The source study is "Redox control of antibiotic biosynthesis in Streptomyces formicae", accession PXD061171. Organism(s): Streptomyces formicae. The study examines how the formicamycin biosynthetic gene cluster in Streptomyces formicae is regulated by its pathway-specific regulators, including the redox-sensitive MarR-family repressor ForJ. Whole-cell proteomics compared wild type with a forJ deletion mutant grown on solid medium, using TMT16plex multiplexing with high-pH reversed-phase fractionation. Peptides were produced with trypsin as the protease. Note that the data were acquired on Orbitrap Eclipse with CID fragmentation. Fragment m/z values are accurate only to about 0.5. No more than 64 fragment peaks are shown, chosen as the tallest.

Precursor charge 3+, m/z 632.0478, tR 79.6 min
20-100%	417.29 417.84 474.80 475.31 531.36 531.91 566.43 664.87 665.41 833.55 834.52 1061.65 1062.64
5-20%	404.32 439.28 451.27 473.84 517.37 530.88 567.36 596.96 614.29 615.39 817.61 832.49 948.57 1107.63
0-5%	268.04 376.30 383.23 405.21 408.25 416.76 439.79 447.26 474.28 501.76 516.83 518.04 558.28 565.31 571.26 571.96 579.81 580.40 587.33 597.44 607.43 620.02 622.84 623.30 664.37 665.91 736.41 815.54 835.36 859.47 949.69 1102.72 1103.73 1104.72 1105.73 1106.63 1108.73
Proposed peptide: (+304.21)-QPLYAAIPAVDK(+304.21) (99%)
Mods: a TMTpro tag on the N-terminus and a TMTpro tag on K12 | Share of listed intensity explained: 73% | Cleavages seen: 7 of 11 | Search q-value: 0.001 | Protein: Putative ABC transporter, periplasmic iron-siderophore binding protein (KY5_7488c, A0A291QLW3) | Location: 294-305 | Protein's organism: Streptomyces formicae | Precursor neutral mass: 1893.122 Da | Stretches of unproven order: Q1-A5
Peak assignments: 531.36: b7++, 833.55: y5, 417.29: y5++, 474.80: b6++, 1061.65: b7, 566.43: y2, 664.87: b10++, 665.41: y3, 834.52: y5 isotope, 1062.64: b7 isotope, 439.28: b5++, 948.57: b6, 451.27: y1, 615.39: a3 or b9++, 473.84: y6++, 567.36: y2 isotope, 949.69: b6 isotope, 815.54: y5-H2O, 736.41: y4, 859.47: b5-H2O